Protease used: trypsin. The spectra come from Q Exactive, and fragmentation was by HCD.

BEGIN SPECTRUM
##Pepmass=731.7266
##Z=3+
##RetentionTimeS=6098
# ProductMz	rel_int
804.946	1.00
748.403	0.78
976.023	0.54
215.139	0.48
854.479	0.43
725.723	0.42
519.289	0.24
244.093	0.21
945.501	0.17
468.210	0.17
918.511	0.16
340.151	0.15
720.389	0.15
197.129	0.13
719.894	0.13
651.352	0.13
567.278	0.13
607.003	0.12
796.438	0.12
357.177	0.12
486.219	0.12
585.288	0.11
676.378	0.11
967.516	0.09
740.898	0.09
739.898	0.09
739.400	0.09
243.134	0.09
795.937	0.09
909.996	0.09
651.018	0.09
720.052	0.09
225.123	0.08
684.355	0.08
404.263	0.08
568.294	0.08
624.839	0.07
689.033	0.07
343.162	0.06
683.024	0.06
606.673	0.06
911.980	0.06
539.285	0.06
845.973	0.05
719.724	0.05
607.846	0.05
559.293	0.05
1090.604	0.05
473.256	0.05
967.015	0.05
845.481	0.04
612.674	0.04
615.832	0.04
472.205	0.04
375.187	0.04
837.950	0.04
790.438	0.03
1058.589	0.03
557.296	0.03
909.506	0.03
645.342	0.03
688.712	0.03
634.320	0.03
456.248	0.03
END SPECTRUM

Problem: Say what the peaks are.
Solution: a2 (215.14) | b2-H2O (225.12) | b2 (243.13) | internal-DQ (244.09) | b3-H2O (340.15) | internal-DQV (343.16) | internal-IDQ (357.18) | y3 (404.26) | internal-IDQV (456.25) | b4-H2O (468.21) | y8^2 (473.26) | b4 (486.22) | y4 (519.29) | a5 (557.30) | b10-H2O^2 (559.29) | b5-H2O (567.28) | b10^2 (568.29) | b5 (585.29) | y10^2 (607.85) | y16^3 (612.67) | b11-H2O^2 (615.83) | b11^2 (624.84) | y5 (634.32) | y17^3 (651.02) | y17^3 isotope (651.35) | y11^2 (676.38) | y18^3 (688.71) | y12^2 (719.89) | y12^2 isotope (720.39) | p-H2O^3 (725.72) | y13-H2O^2 (739.40) | y13-NH3^2 (739.90) | y13^2 (748.40) | y14-H2O^2 (795.94) | y14-NH3^2 (796.44) | y14^2 (804.95) | b15^2 (837.95) | y15-H2O^2 (845.48) | y15-NH3^2 (845.97) | y15^2 (854.48) | y16-H2O^2 (909.51) | y16-NH3^2 (910.00) | y16^2 (918.51) | y8 (945.50) | y17-H2O^2 (967.02) | y17-NH3^2 (967.52) | y17^2 (976.02) | y9 (1058.59)

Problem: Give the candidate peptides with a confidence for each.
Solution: EIDQVIGSHRLPTLDDRTK (99%)